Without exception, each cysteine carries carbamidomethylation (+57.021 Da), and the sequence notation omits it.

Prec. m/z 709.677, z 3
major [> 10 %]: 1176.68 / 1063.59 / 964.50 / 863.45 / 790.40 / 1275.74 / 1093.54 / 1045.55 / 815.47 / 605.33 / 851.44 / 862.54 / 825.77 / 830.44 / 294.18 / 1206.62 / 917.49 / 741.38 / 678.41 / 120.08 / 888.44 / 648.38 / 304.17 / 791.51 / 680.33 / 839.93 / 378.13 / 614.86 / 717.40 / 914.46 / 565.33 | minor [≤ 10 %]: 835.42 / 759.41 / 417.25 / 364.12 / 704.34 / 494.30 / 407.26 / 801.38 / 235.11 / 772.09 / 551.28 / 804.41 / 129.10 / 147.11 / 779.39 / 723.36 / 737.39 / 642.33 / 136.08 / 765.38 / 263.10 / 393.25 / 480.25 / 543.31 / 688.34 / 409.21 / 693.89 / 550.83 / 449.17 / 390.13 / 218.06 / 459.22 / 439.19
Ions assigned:
* 147.11 = y(1) +K
* 294.18 = y(2) +F
* 409.21 = y(3) +D
* 480.25 = y(4) +A
* 551.28 = y(5) +A
* 680.33 = y(6) +E
* 779.39 = y(7) +V
* 1093.54 = y(10) +KDA
* 790.40 = y(15)++
* 839.93 = y(16)++ +V
* 263.10 = b(2) +FD
* 378.13 = b(3) +D
* 449.17 = b(4) +A
* 129.10 = y(1)-H2O
* 235.11 = a(2)
* 120.08 = Imm-F
Leading candidate: FDDAVGQGMLKDAVEAADFK
Est. probability: 0.99
PTMs: none | Monoisotopic mass: 2125.9990 Da | Measured neutral mass: 2126.009 Da | Residues the ladder does not order: F1-D2, G6-L10, K11-A13
Another precursor seems to contribute: TAQQQALLASLFK (2+), giving y(3) 407.26, y(4) 494.30, y(5) 565.33, y(6) 678.41, y(8) 862.54

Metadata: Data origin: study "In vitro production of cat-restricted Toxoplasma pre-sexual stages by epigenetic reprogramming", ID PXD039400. Species listed for the study: Homo sapiens and Toxoplasma gondii RH. The sample: strain: RH AP2XII-1 mAID / AP2XI-2 mAID; material: infected human foreskin fibroblast cells; genotype: AP2XII-1 and AP2XI-2 conditional double knockdown (auxin-inducible degron); treatment: indole-3-acetic acid (AP2 depletion); time: 48 h; medium: DMEM with 10% fetal bovine serum. Peptides were produced with trypsin as the protease. The experiment used Q Exactive HF as its mass spectrometer.